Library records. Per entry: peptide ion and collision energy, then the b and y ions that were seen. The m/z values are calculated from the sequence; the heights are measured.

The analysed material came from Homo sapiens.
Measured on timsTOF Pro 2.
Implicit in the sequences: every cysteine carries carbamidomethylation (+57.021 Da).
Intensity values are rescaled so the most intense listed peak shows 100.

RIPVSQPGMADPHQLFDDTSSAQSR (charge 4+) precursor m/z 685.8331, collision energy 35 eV
262.151 89 y2
270.192 85 b2
390.210 62 y3
461.247 100 y4
466.314 60 b4
553.346 83 b5
635.311 29 y6
681.404 34 b6
736.358 74 y7
945.470 83 b17²⁺
1113.481 56 y10

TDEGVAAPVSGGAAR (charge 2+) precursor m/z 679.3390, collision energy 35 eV
403.146 32 b4
502.214 58 b5
644.289 17 b7
714.389 100 y8
785.426 52 y9
856.464 47 y10
1012.553 40 y12

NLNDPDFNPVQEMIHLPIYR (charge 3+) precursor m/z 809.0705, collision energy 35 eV
228.134 64 b2
342.177 63 b3
457.204 57 b4
748.408 71 y12²⁺
798.462 86 y6
805.430 50 y13²⁺
911.546 33 y7
930.395 100 b8
936.477 83 y15²⁺
985.004 87 y16²⁺
1042.517 24 y17²⁺
1042.587 22 y8
1099.539 54 y18²⁺
1126.516 57 b10

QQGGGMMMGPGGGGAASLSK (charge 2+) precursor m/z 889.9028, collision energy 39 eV
257.124 100 b2
434.261 47 y4
559.229 41 b6
690.270 97 b7
747.400 44 y9
804.421 66 y10
821.310 38 b8
878.332 22 b9
901.474 69 y11
958.495 60 y12
1089.536 69 y13
1220.576 69 y14
1408.638 49 y16

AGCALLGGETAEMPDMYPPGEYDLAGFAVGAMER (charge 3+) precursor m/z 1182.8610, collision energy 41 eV
435.202 41 y3
473.218 36 b5
506.239 79 y4
563.261 40 y5
586.302 37 b6
643.323 32 b7
662.329 19 y6
700.337 14 y13²⁺
733.366 49 y7
829.387 13 b9
841.896 24 y16²⁺
880.435 21 y8
890.422 84 y17²⁺
930.435 22 b10
937.456 27 y9
1001.472 17 b11
1130.515 7 b12
1143.514 100 y21²⁺
1209.034 26 y22²⁺
1261.555 27 b13
1604.675 17 b16
1682.784 14 y16

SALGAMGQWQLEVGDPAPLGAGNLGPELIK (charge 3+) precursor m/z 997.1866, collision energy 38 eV
373.281 23 y3
400.219 19 b5
531.260 39 b6
534.806 58 y11²⁺
588.281 30 b7
639.874 100 y13²⁺
656.398 64 y6
716.340 44 b8
723.919 63 y15²⁺
769.482 40 y7
781.433 39 y16²⁺
809.944 38 y17²⁺
859.478 45 y18²⁺
902.419 31 b9
923.999 58 y19²⁺
940.546 35 y9
980.541 32 y20²⁺
1011.583 30 y10
1030.478 23 b10
1068.605 53 y11
1143.562 13 b11
1181.689 39 y12
1201.639 7 y23²⁺
1272.604 26 b12
1278.742 30 y13
1295.670 73 y25²⁺
1331.189 34 y26²⁺
1359.700 7 y27²⁺
1371.673 33 b13
1446.832 44 y15
1543.721 14 b15

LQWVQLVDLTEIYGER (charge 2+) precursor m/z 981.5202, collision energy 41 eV
242.150 58 b2
428.229 100 b3
524.246 48 y4
527.298 50 b4
637.330 39 y5
655.356 33 b5
766.373 81 y6
768.440 85 b6
867.421 45 y7
867.509 36 b7
980.505 18 y8
982.536 35 b8
1095.532 45 y9
1095.620 72 b9
1194.600 10 y10
1196.667 30 b10
1307.684 7 y11
1435.743 8 y12
1534.811 28 y13

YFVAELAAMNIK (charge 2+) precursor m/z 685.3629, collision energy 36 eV
311.139 77 b2
374.240 48 y3
410.207 83 b3
505.280 100 y4
576.317 58 y5
610.287 52 b5
647.354 24 y6
723.371 27 b6
760.439 26 y7
889.481 97 y8
960.518 46 y9
1059.587 77 y10

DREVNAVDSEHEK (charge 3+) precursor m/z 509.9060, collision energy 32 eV
401.178 71 b3
413.214 24 y3
558.252 36 b10²⁺
614.289 100 b5
629.289 50 y5
685.326 53 b6
744.316 64 y6
843.384 38 y7
899.422 32 b8

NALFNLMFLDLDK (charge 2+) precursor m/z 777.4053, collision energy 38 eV
262.140 38 y2
299.171 43 b3
375.224 100 y3
446.240 15 b4
490.251 21 y4
560.283 21 b5
603.335 19 y5
673.367 31 b6
750.403 41 y6
804.407 13 b7
881.444 34 y7
951.476 26 b8
994.528 21 y8
1108.571 35 y9
1255.639 28 y10
1368.723 10 y11